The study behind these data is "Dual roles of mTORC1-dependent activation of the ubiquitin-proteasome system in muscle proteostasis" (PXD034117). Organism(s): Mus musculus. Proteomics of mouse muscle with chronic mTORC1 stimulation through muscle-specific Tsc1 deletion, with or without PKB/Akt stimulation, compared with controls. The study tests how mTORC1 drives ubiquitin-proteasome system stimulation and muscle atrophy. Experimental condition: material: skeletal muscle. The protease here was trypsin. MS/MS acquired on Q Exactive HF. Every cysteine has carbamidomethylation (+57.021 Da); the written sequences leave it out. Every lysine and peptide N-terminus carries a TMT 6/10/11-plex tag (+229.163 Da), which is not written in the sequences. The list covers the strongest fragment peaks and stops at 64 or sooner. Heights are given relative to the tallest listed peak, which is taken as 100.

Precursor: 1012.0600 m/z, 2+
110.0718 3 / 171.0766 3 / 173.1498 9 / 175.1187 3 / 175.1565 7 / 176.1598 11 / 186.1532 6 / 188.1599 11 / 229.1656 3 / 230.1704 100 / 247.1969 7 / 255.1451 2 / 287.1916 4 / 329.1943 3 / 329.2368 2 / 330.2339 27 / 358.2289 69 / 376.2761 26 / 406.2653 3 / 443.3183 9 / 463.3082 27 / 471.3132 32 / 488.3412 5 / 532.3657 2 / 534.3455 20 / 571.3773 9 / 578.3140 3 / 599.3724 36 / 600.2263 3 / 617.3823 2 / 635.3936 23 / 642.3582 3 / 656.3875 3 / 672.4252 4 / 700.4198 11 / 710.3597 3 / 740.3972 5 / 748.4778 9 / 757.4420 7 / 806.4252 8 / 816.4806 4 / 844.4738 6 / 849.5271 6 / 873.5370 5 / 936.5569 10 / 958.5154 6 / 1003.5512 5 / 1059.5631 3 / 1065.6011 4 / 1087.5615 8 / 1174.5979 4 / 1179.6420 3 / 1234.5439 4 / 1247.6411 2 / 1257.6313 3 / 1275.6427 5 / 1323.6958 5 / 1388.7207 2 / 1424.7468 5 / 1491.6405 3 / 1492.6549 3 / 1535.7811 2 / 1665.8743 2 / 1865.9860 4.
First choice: QLQTGSNESTLTASK
P(correct): 0.99
Calculated mass: 2022.0999 Da; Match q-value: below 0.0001; Stretches of unproven order: none
Peak identities:
230.17 cleaved tag
358.23 b1
599.37 b3
471.31 b2
463.31 y2
330.23 a1
376.28 y1
635.39 y4
534.35 y3
700.42 b4
936.56 y7
443.32 a2
748.48 y5
571.38 a3
1087.56 b8
757.44 b5
958.52 b7
844.47 b6
849.53 y6
1424.75 y12
1003.55 precursor-NH3++
1275.64 b10
1323.70 y11
1174.60 b9
816.48 a6
1065.60 y8
672.43 a4
1179.64 y9
1059.56 a8
1257.63 b10-H2O
1535.78 y13-NH3
1388.72 b11
1665.87 y14
617.38 y4-H2O
1247.64 a10